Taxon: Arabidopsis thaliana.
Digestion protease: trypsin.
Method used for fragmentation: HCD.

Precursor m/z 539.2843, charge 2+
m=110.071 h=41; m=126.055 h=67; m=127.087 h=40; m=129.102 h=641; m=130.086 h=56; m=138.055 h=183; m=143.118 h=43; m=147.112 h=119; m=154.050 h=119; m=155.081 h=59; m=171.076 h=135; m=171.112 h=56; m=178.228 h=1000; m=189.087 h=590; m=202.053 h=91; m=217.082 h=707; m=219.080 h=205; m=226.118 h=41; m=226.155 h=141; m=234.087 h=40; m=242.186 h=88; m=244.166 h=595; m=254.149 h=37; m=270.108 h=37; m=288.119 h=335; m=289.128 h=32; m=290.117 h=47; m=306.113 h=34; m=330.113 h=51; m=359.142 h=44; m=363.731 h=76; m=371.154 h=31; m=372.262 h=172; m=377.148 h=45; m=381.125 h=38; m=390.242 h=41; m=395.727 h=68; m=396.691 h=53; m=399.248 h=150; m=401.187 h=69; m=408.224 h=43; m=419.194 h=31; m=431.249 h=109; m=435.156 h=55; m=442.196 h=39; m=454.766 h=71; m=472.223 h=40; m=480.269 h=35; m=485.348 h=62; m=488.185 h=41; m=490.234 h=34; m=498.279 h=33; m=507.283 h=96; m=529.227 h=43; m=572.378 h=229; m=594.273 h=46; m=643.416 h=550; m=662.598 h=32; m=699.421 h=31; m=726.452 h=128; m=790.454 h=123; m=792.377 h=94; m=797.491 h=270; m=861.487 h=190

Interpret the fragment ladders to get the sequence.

The uncharged mass of the precursor at m/z 539.2843 (2+) is 1076.554 Da.

The y-ion series, read from the C-terminus, with a start of 19.018 (water plus a proton):
y1 147.112: +128.094 = K
y2 244.166: +97.054 = P
y3 372.262: +128.096 = K
y4 485.348: +113.086 = L/I
y5 572.378: +87.030 = S
y6 643.416: +71.038 = A
y7 790.454: +147.038 = M(+15.99)
y8 861.487: +71.033 = A
How far from the last y ion to MH+? 216.07 = maybe D + T, or E + S; order not shown

b series, read from the N-terminus, starting from a proton (1.007):
b2 217.082: +216.075 = maybe D + T, or E + S; order not shown
b3 288.119: +71.037 = A
b4 435.156: +147.037 = M(+15.99)

The steps fix [216.075]AM[+15.9949]ASLKPK, where a mass stands for residues that they leave open. Any L could be I.

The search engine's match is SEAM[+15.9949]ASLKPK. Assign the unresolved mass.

SE accounts for the 216.075 gap (calc. 216.075).
Total: 1076.554 Da calculated, 1076.554 Da from the precursor.

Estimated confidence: 99%
Fragment matches: y1 (147.112), y2 (244.166), y3 (372.262), y4 (485.348), y5 (572.378), y6 (643.416), y7 (790.454), y7 2+ (395.727), y8 (861.487), y8 2+ (431.249), b2 (217.082), b3 (288.119), b4 (435.156), y1-H2O (129.102), y1-NH3 (130.086), y2-H2O (226.155), y7-CH4SO (726.452), y7-CH4SO 2+ (363.731), y8-CH4SO (797.491), y8-CH4SO 2+ (399.248), b3-H2O (270.108), b4-CH4SO (371.154), b5-CH4SO (442.196), b5-H2O (488.185), b6-CH4SO (529.227), a2 (189.087), prec-CH4SO 2+ (507.283), int(AM[+15.9949]) (219.080), int(LK) (242.186), int(AM[+15.9949]A) (290.117), int(M[+15.9949]AS) (306.113), int(AM[+15.9949]AS) (377.148), int(M[+15.9949]ASL) (419.194)